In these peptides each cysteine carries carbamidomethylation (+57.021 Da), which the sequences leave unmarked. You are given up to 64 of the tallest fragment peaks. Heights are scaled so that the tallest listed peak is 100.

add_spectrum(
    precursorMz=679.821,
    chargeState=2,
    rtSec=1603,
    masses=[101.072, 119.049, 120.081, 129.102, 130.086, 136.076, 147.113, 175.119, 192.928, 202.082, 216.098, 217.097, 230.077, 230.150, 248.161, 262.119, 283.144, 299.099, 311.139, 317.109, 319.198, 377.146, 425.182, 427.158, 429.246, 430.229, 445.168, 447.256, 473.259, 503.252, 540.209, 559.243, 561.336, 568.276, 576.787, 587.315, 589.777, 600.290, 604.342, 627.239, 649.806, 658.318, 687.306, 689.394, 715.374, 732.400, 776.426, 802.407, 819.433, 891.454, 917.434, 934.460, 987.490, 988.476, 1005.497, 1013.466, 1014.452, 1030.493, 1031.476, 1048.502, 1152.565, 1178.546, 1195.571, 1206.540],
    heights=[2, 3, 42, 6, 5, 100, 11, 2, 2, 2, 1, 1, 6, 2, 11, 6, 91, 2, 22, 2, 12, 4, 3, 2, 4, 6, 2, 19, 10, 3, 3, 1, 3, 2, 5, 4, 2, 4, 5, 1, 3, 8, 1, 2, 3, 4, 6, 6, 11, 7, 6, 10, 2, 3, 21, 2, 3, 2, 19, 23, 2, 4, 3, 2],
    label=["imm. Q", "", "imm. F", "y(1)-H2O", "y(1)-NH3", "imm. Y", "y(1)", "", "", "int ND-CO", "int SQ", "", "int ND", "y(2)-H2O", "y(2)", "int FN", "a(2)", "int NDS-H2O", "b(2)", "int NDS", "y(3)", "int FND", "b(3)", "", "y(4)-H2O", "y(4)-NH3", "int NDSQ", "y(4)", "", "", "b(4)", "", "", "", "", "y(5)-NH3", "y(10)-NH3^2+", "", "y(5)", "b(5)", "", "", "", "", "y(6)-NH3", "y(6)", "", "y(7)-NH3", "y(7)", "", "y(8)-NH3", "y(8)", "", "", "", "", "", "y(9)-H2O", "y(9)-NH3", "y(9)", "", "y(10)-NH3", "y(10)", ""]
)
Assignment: YFNDSQR(cit)QATK
Estimated probability: 95%
Modifications: citrullination on R7
Formula: C58H87N17O21
Share of listed intensity explained: 82%
Bonds covered: 10 of 10
Observed mass: 1357.627 Da

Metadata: Source organism: Homo sapiens. Sample details: material: saliva; clinical group: healthy; fraction: 4. Tandem mass spectra were obtained by HCD.